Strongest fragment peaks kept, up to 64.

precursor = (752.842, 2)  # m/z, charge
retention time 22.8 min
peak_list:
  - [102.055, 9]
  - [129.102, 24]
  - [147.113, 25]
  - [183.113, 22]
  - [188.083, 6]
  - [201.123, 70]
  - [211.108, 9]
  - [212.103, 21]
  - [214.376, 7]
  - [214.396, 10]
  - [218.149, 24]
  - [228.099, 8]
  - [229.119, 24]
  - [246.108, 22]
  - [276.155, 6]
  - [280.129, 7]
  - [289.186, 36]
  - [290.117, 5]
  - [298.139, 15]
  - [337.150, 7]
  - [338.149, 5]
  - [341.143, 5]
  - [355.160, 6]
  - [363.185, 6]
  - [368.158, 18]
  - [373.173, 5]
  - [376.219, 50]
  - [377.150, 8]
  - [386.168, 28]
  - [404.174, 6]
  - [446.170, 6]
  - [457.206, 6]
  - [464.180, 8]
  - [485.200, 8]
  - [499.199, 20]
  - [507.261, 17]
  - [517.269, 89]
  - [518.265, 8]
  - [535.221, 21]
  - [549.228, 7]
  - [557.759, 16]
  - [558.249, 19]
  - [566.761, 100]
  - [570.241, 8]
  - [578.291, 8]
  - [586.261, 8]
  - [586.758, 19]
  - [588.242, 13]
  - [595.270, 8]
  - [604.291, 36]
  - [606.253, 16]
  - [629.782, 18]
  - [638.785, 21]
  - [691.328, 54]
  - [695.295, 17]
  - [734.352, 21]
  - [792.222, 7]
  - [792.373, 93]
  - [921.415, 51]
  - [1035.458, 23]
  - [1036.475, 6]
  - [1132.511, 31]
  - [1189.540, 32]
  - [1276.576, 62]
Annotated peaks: [(147.113, "y1 +K"), (276.155, "y2 +E"), (363.185, "y3 +S"), (517.269, "y5 +PG"), (604.291, "y6 +S"), (691.328, "y7 +S"), (792.373, "y8 +T"), (921.415, "y9 +E"), (1035.458, "y10 +N"), (1132.511, "y11 +P"), (566.761, "y11^2+"), (1189.540, "y12 +G"), (595.270, "y12^2+"), (1276.576, "y13 +S"), (638.785, "y13^2+"), (229.119, "b2 +EV"), (373.173, "b4 +SG"), (129.102, "y1-H2O"), (557.759, "y11-H2O^2+"), (558.249, "y11-NH3^2+"), (586.261, "y12-H2O^2+"), (586.758, "y12-NH3^2+"), (629.782, "y13-H2O^2+"), (211.108, "b2-H2O"), (298.139, "b3-H2O"), (355.160, "b4-H2O"), (695.295, "b7-H2O"), (102.055, "a1"), (201.123, "a2"), (212.103, "int. PN"), (341.143, "int. PNE")]
Best hit: EVSGPNETSSPGSEK 99%
Chemical formula: C60H97N17O28
Cleavages seen: 12 of 14
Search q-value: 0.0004
From protein: SRC kinase signaling inhibitor 1 (Srcin1, Q9QWI6)
Position in protein: 1213-1227
Taxon: Mus musculus
Neutral mass: 1503.669 Da

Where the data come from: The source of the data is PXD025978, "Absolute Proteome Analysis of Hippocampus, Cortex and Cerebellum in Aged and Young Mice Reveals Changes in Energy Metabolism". The sample was taken from Mus musculus. Experimental condition: strain: C57BL/10J; extract: SDS lysate, MED FASP LysC and trypsin digest. Digestion enzyme: trypsin. Recorded with HCD fragmentation (instrument: Q Exactive HF).